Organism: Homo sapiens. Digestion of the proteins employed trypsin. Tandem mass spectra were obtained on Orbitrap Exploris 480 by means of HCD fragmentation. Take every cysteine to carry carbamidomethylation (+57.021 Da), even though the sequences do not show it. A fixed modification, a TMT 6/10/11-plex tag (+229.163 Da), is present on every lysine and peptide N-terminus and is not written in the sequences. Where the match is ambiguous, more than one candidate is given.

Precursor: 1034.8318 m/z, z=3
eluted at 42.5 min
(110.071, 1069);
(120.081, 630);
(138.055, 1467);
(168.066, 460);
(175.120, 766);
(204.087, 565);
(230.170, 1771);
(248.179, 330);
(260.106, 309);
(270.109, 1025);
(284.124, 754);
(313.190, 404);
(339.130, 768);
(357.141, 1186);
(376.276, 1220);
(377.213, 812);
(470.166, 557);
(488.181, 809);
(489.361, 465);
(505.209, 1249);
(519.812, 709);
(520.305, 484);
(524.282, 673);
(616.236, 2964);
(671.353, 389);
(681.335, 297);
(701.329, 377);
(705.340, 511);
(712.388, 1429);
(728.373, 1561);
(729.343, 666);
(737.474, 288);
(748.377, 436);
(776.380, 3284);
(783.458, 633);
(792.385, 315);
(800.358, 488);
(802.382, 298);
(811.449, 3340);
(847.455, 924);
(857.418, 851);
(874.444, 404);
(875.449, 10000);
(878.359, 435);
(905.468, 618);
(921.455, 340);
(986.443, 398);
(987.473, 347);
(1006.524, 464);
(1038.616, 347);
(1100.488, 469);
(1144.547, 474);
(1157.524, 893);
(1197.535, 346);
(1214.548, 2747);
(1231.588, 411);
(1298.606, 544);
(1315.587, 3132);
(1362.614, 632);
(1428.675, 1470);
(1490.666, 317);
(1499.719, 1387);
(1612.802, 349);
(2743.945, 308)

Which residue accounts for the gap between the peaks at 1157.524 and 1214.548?
The peaks are 57.024 apart, matching glycine (G) with residue mass 57.021.

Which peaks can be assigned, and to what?
175.12 = y1 | 524.28 = y4 | 671.35 = y5 | 728.37 = y6 | 857.42 = y7 | 986.44 = y8 | 1100.49 = y9 | 1157.52 = y10 | 1214.55 = y11 | 1315.59 = y12 | 1428.68 = y13 | 1499.72 = y14 | 1612.80 = y15 | 377.21 = b1 | 705.34 = b5 | 776.38 = b6 | 875.45 = b7 | 1144.55 = b10 | 1231.59 = b11 | 1362.61 = b12 | 1490.67 = b13 | 1197.54 = y11-NH3 | 811.45 = b7-CH4SO | 847.46 = a7 | 260.11 = int. MQ | 270.11 = int. PGD | 313.19 = int. QLA | 357.14 = int. PGDS | 488.18 = int. PGDSM | 616.24 = int. PGDSMQ | 120.08 = imm(F) | 230.17 = intact tag

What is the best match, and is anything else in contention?
M(+15.99)GPSSAVPGDSMQLAITGGNEEGFFTTR
Estimated confidence: high

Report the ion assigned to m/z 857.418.
The peak at m/z 857.418 is the ion y7, which here means the last 7 residues (EGFFTTR), charge 1+.

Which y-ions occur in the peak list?
y1, y4, y5, y6, y7, y8, y9, y10, y11, y12, y13, y14 and y15.

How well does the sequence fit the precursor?
+3.2 ppm, based on a calculated m/z of 1034.8285.

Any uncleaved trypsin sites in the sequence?
Count: 0.